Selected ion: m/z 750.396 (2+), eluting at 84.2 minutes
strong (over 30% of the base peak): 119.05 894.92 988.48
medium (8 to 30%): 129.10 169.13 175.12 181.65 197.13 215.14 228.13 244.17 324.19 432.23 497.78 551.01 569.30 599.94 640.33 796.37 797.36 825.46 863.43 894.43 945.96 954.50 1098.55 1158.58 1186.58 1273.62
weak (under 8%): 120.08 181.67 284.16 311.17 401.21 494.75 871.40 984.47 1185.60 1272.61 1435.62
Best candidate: ELVGLPAGSPEFQR
Estimated confidence: 60%
Observed mass: 1498.777 Da
Assigned peaks:
- 120.08: immonium F
- 175.12: y1
- 215.14: a2
- 324.19: b3-H2O
- 494.75: y9^2+
- 988.48: y9
- 1158.58: y11
Likely interfering peptide: AGVMTPVSAC(cam)SSGSEAIAHAWR, charge 3, m/z 749.02; its peaks: b3 228.13, y3 432.23, y4 569.30, y5 640.33

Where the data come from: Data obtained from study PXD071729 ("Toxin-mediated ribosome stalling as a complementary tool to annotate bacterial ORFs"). The biological source of the sample is Mycobacterium tuberculosis H37Rv. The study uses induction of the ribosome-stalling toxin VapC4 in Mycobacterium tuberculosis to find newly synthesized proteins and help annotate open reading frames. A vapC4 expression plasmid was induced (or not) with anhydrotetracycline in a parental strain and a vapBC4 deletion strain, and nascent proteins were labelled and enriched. Protease: trypsin. The instrument was Orbitrap Eclipse.